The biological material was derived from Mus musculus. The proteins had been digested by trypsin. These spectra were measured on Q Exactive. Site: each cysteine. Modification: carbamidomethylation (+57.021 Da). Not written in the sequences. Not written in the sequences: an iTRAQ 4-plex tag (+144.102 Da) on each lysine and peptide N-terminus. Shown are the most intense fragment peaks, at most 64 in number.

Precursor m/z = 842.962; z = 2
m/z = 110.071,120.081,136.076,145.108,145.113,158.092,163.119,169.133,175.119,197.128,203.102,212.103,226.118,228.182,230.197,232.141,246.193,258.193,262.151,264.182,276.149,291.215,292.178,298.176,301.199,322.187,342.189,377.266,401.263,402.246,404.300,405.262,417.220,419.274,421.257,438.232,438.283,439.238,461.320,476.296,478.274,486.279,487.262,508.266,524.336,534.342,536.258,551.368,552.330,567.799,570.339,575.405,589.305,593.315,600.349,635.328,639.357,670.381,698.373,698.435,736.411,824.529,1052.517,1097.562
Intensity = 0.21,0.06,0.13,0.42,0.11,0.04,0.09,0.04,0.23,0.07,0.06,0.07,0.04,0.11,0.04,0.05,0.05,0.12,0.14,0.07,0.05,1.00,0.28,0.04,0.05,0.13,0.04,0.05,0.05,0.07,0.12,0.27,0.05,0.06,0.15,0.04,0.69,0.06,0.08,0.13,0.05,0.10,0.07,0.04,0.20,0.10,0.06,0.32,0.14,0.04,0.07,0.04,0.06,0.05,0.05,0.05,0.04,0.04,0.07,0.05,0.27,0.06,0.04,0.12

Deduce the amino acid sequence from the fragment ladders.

The precursor at m/z 842.962 with charge 2+ has a neutral mass of 1683.909 Da.

y-ion series, C-terminus onward, starting at 19.018 (water plus a proton):
y1 291.215: +272.197 = K(+144.10)
y2 419.274: +128.059 = Q
y3 476.296: +57.022 = G
y4 639.357: +163.061 = Y
y5 736.411: +97.054 = P
y? 1052.517: +316.106 = an unread stretch
Step from the final y ion to the whole peptide (MH+): 632.40 = an unread stretch

In the b series, reading runs from the N-terminus and begins at a proton (1.007):
b1 258.193: +257.186 = L/I with the terminal +144.10
b2 421.257: +163.064 = Y
b3 534.342: +113.085 = L/I

Joining the ladders at b 534.342 and y 1052.517: 99.06 = V

So far the sequence reads LYLV[316.106]PYGQK, with masses in place of the unread parts. Leu and Ile weigh the same, so both are written L.

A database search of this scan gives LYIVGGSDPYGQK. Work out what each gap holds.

316.106 Da is GGSD, whose residues add up to 316.102.
Total: 1683.908 Da calculated, 1683.909 Da from the precursor.

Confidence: secure, 99%
Labelled peaks: 136.076 -> imm. Y | 145.108 -> whole tag | 230.197 -> a1 | 258.193 -> b1 | 291.215 -> y1 | 401.263 -> y2-H2O | 402.246 -> y2-NH3 | 417.220 -> y6-H2O 2+ | 419.274 -> y2 | 421.257 -> b2 | 476.296 -> y3 | 534.342 -> b3 | 639.357 -> y4 | 736.411 -> y5 | 1052.517 -> y9